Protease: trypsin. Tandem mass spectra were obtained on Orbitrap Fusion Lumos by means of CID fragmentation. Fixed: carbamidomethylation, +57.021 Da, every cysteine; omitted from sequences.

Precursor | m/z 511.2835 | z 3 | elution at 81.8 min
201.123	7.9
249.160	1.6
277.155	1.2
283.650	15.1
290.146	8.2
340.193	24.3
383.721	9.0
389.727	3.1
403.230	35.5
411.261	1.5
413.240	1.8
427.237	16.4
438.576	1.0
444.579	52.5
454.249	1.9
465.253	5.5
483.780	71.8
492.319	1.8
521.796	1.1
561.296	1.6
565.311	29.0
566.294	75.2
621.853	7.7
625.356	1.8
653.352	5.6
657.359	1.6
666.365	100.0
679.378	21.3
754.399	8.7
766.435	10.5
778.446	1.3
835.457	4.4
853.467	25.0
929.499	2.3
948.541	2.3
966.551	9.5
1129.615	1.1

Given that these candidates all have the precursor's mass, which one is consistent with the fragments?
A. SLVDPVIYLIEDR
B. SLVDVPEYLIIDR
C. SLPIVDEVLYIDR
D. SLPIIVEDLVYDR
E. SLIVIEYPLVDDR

SLPIVDEVLYIDR, choice C.

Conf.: confident, 99%
Explained peaks: 290.146 is y2; 403.230 is y3; 566.294 is y4; 283.650 is y4 2+; 679.378 is y5; 340.193 is y5 2+; 778.446 is y6; 389.727 is y6 2+; 454.249 is y7 2+; 561.296 is y9 2+; 666.365 is y11 2+; 444.579 is y11 3+; 201.123 is b2; 411.261 is b4; 625.356 is b6; 754.399 is b7; 853.467 is b8; 966.551 is b9; 1129.615 is b10; 657.359 is y11-H2O 2+; 492.319 is b5-H2O; 835.457 is b8-H2O; 948.541 is b9-H2O; 249.160 is internal LY-CO; 277.155 is internal LY; 653.352 is internal PIVDEV